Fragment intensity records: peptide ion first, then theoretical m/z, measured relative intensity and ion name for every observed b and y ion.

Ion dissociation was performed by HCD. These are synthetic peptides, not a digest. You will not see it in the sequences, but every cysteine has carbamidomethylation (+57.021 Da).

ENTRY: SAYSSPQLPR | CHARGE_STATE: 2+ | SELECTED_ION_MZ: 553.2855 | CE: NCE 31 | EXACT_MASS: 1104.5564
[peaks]
159.08: 25 "b2"
175.12: 7 "y1"
272.17: 23 "y2"
305.69: 19 "y5^2"
322.14: 16 "b3"
349.20: 12 "y6^2"
385.26: 8 "y3"
409.17: 4 "b4"
474.25: 5 "y8^2"
496.20: 2 "b5"
513.31: 5 "y4"
610.37: 100 "y5"
697.40: 56 "y6"
784.43: 99 "y7"
947.49: 39 "y8"

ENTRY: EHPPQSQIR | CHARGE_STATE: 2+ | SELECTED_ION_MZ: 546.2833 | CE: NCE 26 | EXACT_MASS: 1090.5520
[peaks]
175.12: 1 "y1"
267.11: 57 "b2"
364.16: 3 "b3"
364.71: 2 "y6^2"
413.23: 100 "y7^2"
481.76: 5 "y8^2"
728.40: 13 "y6"
825.46: 98 "y7"

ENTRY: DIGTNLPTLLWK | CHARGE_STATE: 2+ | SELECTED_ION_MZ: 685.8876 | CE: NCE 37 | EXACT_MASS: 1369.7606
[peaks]
147.11: 30 "y1"
229.12: 66 "b2"
286.14: 27 "b3"
333.19: 90 "y2"
379.23: 5 "y6^2"
387.19: 8 "b4"
446.28: 37 "y3"
501.23: 5 "b5"
559.36: 18 "y4"
614.31: 6 "b6"
660.41: 9 "y5"
757.46: 100 "y6"
870.54: 14 "y7"
984.59: 9 "y8"
1085.64: 3 "y9"
1142.66: 14 "y10"

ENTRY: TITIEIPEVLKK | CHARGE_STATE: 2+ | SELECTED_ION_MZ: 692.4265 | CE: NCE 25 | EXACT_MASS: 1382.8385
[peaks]
147.11: 6 "y1"
215.14: 68 "b2"
275.21: 5 "y2"
316.19: 34 "b3"
388.29: 5 "y3"
429.27: 8 "b4"
478.29: 3 "y8^2"
487.36: 3 "y4"
534.84: 7 "y9^2"
558.31: 17 "b5"
585.36: 100 "y10^2"
641.90: 5 "y11^2"
671.40: 6 "b6"
713.46: 73 "y6"
826.54: 33 "y7"
955.58: 64 "y8"
996.56: 2 "b9"
1068.67: 29 "y9"
1169.71: 76 "y10"

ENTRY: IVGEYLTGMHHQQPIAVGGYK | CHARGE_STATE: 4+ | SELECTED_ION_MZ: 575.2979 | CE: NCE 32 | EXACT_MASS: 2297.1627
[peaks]
147.11: 13 "y1"
213.16: 37 "b2"
270.18: 3 "b3"
310.18: 6 "y2"
367.20: 7 "y3"
399.22: 4 "b4"
402.73: 15 "y8^2"
424.22: 33 "y4"
498.91: 1 "b13^3"
523.29: 16 "y5"
541.94: 3 "y15^3"
551.27: 1 "b10^2"
562.29: 4 "b5"
579.63: 5 "y16^3"
594.32: 43 "y6"
599.32: 12 "y11^2"
633.99: 13 "y17^3"
667.85: 18 "y12^2"
677.00: 2 "y18^3"
683.83: 2 "b12^2"
696.01: 23 "y19^3"
707.41: 7 "y7"
729.03: 6 "y20^3"
733.37: 12 "y13^2"
747.86: 9 "b13^2"
761.88: 41 "y14^2"
804.46: 49 "y8"
812.41: 100 "y15^2"
833.44: 2 "b8"
868.95: 40 "y16^2"
932.52: 6 "y9"
950.48: 28 "y17^2"
1015.00: 2 "y18^2"
1043.51: 8 "y19^2"
1060.58: 6 "y10"
1101.54: 2 "b10"
1197.64: 6 "y11"

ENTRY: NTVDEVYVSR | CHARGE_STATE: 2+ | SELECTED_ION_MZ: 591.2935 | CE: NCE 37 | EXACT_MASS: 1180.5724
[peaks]
175.12: 27 "y1"
216.10: 42 "b2"
262.15: 19 "y2"
315.17: 5 "b3"
361.22: 17 "y3"
430.19: 2 "b4"
524.28: 53 "y4"
623.35: 42 "y5"
752.39: 52 "y6"
867.42: 100 "y7"
966.49: 51 "y8"
1067.54: 2 "y9"

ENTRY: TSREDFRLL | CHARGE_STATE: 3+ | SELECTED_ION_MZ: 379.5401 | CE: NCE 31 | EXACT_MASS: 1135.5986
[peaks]
132.10: 4 "y1"
245.19: 3 "y2"
345.19: 2 "b3"
401.29: 7 "y3"
446.72: 7 "b7^2"
474.77: 10 "y7^2"
518.28: 100 "y8^2"
548.36: 20 "y4"
589.26: 3 "b5"
663.38: 4 "y5"
792.43: 4 "y6"

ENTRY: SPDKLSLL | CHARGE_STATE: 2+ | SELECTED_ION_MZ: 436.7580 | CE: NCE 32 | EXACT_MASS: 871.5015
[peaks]
132.10: 100 "y1"
185.09: 24 "b2"
245.19: 18 "y2"
271.15: 4 "b5^2"
300.12: 11 "b3"
314.67: 3 "b6^2"
371.21: 2 "b7^2"
393.24: 78 "y7^2"
428.21: 18 "b4"
445.30: 2 "y4"
541.30: 38 "b5"
573.40: 10 "y5"
628.33: 54 "b6"
688.42: 41 "y6"
741.41: 28 "b7"
785.48: 9 "y7"

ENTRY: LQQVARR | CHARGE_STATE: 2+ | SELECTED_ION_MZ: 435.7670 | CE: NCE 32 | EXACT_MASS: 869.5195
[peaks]
175.12: 100 "y1"
242.15: 67 "b2"
315.20: 25 "y5^2"
370.21: 27 "b3"
379.23: 64 "y6^2"
402.26: 17 "y3"
501.33: 21 "y4"
629.38: 43 "y5"
696.42: 24 "b6"
757.44: 8 "y6"

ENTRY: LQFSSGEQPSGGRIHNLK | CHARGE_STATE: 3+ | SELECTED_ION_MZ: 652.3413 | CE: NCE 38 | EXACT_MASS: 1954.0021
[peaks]
147.11: 14 "y1"
242.15: 62 "b2"
260.20: 9 "y2"
374.24: 11 "y3"
389.22: 3 "b3"
491.28: 2 "y9^2"
511.30: 9 "y4"
539.81: 18 "y10^2"
603.84: 2 "y11^2"
624.38: 2 "y5"
696.87: 5 "y13^2"
740.39: 5 "y14^2"
780.48: 2 "y6"
783.90: 6 "y15^2"
857.44: 5 "y16^2"
894.53: 8 "y8"
981.56: 15 "y9"
1078.61: 100 "y10"
1206.67: 9 "y11"
1335.71: 1 "y12"
1392.73: 3 "y13"
1479.77: 2 "y14"

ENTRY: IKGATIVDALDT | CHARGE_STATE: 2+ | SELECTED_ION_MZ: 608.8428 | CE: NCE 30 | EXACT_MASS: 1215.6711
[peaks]
120.07: 58 "y1"
235.09: 100 "y2"
242.19: 14 "b2"
299.21: 1 "b3"
348.18: 8 "y3"
370.24: 6 "b4"
399.74: 30 "b8^2"
419.21: 2 "y4"
435.26: 14 "b9^2"
471.29: 15 "b5"
491.80: 1 "b10^2"
534.24: 1 "y5"
549.31: 7 "b11^2"
584.38: 34 "b6"
633.31: 3 "y6"
683.45: 32 "b7"
798.47: 41 "b8"
869.51: 91 "b9"
982.59: 39 "b10"
1097.62: 22 "b11"
1103.59: 2 "y11"

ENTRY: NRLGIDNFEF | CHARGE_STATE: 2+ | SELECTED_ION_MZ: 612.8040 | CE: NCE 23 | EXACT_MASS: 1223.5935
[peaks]
166.09: 78 "y1"
271.15: 14 "b2"
295.13: 25 "y2"
384.24: 9 "b3"
392.21: 9 "b7^2"
442.20: 8 "y3"
465.74: 51 "b8^2"
530.26: 94 "b9^2"
554.34: 28 "b5"
669.37: 15 "b6"
671.27: 4 "y5"
783.41: 55 "b7"
930.48: 100 "b8"
954.46: 11 "y8"
1059.52: 89 "b9"

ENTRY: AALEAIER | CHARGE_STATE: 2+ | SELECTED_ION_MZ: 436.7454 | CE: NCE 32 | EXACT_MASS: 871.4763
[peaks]
143.08: 24 "b2"
175.12: 21 "y1"
256.17: 9 "b3"
304.16: 9 "y2"
365.71: 2 "y6^2"
385.21: 2 "b4"
417.25: 18 "y3"
488.28: 93 "y4"
617.33: 100 "y5"
730.41: 56 "y6"
801.45: 9 "y7"

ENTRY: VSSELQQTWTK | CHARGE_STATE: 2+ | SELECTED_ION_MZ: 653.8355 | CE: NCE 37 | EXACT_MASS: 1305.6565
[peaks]
147.11: 43 "y1"
187.11: 70 "b2"
248.16: 90 "y2"
274.14: 4 "b3"
403.18: 12 "b4"
434.24: 89 "y3"
452.75: 3 "y7^2"
516.27: 6 "b5"
517.27: 12 "y8^2"
535.29: 100 "y4"
644.33: 2 "b6"
663.35: 65 "y5"
791.40: 74 "y6"
904.49: 79 "y7"
1033.53: 22 "y8"
1120.56: 50 "y9"
1207.60: 40 "y10"